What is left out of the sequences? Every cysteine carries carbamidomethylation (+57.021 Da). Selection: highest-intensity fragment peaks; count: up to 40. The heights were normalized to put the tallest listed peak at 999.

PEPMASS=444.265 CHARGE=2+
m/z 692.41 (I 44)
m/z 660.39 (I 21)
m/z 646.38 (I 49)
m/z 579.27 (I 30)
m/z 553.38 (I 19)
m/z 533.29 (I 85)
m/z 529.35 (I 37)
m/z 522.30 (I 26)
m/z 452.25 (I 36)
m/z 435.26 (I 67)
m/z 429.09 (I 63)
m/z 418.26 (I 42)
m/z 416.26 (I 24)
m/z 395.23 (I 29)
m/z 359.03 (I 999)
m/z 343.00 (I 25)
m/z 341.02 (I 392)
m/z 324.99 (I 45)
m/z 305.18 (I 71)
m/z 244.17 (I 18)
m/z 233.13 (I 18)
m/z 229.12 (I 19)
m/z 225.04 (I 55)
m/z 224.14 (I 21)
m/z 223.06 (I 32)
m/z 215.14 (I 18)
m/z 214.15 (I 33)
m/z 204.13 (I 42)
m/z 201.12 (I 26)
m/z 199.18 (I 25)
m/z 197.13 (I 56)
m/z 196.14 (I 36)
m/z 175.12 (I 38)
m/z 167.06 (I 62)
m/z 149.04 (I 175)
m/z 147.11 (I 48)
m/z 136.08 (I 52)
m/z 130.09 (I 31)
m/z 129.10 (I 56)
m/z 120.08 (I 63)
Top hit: QLIDITGK (99%)
Modified residues: none; Elemental formula: C39H70N10O13; Share of listed intensity explained: 20%; Backbone bonds with an ion: 6 of 7; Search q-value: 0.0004; Observed mass: 886.515 Da
Annotation: 147.11 -> y1+; 204.13 -> y2+; 305.18 -> y3+; 418.26 -> y4+; 533.29 -> y5+; 646.38 -> y6+; 129.10 -> y1-H2O+; 130.09 -> y1-NH3+; 201.12 -> y4-NH3++; 224.14 -> b2-H2O+; 452.25 -> b4-H2O+; 214.15 -> a2+; 435.26 -> precursor-H2O++

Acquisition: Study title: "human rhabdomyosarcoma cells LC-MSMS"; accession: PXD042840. Taxon: Homo sapiens. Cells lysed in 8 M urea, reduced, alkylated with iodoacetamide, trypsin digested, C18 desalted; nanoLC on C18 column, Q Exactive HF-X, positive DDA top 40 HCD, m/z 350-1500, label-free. Recorded for this sample: strain: RD cell line; EV-A71 strain H; material: cells; medium: DMEM with 2% FBS; treatment: EV-A71 infection + Pien Tze Huang; dose: 20 µg/mL Pien Tze Huang; MOI 0.01; time: 24 h. Cleaved with trypsin. Fragmentation | HCD.